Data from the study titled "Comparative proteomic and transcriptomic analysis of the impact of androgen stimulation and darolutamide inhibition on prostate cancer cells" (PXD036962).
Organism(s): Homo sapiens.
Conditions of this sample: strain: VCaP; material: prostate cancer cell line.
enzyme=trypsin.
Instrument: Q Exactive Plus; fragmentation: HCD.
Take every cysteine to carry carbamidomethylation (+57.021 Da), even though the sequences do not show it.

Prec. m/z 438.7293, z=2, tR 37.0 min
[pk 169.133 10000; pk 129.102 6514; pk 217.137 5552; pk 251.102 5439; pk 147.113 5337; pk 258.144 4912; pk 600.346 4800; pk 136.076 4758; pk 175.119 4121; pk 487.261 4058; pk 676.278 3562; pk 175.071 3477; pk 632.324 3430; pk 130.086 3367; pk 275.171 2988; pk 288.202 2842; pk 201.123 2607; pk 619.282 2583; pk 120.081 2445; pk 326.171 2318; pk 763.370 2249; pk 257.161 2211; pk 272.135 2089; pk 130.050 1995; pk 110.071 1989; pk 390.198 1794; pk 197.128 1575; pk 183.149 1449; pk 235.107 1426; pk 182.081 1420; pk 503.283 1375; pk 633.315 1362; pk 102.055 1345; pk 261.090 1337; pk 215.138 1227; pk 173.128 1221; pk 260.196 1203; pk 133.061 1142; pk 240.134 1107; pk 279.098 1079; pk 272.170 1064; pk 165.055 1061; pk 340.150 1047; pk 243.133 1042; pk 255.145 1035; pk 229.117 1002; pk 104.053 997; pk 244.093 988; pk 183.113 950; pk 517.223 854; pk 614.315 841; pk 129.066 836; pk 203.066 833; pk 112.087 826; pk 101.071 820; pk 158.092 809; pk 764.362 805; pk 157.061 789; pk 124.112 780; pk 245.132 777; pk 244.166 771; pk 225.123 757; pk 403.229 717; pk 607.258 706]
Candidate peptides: {"LMEIDQK": 0.99}
Mods: none
Elemental formula: C37H65N9O13S
Calculated monoisotopic mass: 875.4423 Da
Explained intensity: 35%
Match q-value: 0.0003
Protein match: Engulfment and cell motility protein 1 (ELMO1, Q92556)
Location: 21-27
Species: Homo sapiens
Neutral mass: 875.444 Da
Stretches of unproven order: none
Annotated peaks: 147.113: y1 | 275.171: y2 | 390.198: y3 | 503.283: y4 | 632.324: y5 | 763.370: y6 | 245.132: b2 | 487.261: b4 | 129.102: y1-H2O | 130.086: y1-NH3 | 257.161: y2-H2O | 258.144: y2-NH3 | 614.315: y5-H2O | 217.137: a2 | 101.071: imm Q | 102.055: imm E | 104.053: imm M